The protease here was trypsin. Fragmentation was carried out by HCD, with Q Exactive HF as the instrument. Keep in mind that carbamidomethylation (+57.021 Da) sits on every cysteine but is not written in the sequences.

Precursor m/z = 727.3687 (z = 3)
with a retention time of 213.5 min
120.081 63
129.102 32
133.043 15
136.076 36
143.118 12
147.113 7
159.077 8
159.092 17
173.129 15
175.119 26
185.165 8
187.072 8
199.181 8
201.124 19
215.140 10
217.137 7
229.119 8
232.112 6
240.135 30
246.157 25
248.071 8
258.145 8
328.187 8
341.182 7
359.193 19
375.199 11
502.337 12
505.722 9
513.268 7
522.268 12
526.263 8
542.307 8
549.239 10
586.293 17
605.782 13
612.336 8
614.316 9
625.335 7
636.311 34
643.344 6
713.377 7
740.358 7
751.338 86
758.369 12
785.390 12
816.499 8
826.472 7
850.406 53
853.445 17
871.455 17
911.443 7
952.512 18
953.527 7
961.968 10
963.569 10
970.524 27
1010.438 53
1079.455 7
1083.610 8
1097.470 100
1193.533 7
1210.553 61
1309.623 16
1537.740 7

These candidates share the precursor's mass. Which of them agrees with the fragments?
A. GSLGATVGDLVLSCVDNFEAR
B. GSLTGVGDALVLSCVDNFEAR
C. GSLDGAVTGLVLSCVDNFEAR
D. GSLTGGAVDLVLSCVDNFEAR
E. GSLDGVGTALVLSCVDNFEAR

The answer is GSLTGGAVDLVLSCVDNFEAR, option D. Matched b and y ions: 22 for A, 22 for B, 21 for C, 24 for D and 21 for E.

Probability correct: 99%
Ion assignments: {"175.119": "y1", "246.157": "y2", "375.199": "y3", "522.268": "y4", "636.311": "y5", "751.338": "y6", "850.406": "y7", "1010.438": "y8", "505.722": "y8++", "1097.470": "y9", "549.239": "y9++", "1210.553": "y10", "605.782": "y10++", "1309.623": "y11", "1537.740": "y13", "911.443": "y17++", "961.968": "y18++", "258.145": "b3", "359.193": "b4", "643.344": "b8", "758.369": "b9", "871.455": "b10", "970.524": "b11", "1083.610": "b12", "1079.455": "y9-H2O", "1193.533": "y10-NH3", "240.135": "b3-H2O", "341.182": "b4-H2O", "526.263": "b7-H2O", "625.335": "b8-H2O", "740.358": "b9-H2O", "853.445": "b10-H2O", "952.512": "b11-H2O", "159.077": "internal TG", "173.129": "internal SL-CO", "201.124": "internal SL", "215.140": "internal LT", "229.119": "internal DL", "248.071": "internal SC", "328.187": "internal VDL", "120.081": "imm F", "133.043": "imm C(cam)"}